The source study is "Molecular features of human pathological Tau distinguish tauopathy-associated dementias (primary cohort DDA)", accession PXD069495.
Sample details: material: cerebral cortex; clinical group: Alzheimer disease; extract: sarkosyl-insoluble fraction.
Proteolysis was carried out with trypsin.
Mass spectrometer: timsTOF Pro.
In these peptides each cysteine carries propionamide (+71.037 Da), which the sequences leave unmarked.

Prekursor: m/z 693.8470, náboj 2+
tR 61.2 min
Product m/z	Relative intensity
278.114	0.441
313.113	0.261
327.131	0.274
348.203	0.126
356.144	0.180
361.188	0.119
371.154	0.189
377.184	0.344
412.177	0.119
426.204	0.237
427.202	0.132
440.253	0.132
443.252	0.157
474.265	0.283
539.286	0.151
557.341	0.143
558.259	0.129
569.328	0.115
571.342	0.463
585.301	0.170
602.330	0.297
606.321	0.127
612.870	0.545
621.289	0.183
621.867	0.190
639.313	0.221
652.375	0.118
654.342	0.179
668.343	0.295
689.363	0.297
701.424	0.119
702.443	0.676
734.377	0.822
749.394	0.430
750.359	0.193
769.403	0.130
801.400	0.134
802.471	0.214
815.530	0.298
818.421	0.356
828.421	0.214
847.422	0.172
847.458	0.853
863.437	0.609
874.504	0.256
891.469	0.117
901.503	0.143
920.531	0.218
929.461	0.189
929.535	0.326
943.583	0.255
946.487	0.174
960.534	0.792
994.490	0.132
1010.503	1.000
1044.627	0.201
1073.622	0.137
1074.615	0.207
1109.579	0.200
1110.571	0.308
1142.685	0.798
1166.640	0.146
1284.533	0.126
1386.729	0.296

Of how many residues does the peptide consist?
It has 12 residues.

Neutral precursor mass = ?
1385.679 Da, i.e. (m/z − 1.00728) × 2.

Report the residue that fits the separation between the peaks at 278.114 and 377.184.
The gap comes to 99.070. The residue that fits is valine (V), residue mass 99.068.

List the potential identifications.
YNVFNFQNVGGK
How sure: firm, 99%

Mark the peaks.
278.11 b2, 361.19 int NVF, 377.18 b3, 474.27 y5, 585.30 y6-17, 602.33 y6, 749.39 y7, 863.44 y8, 1010.50 y9, 1109.58 y10

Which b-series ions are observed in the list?
b2 and b3.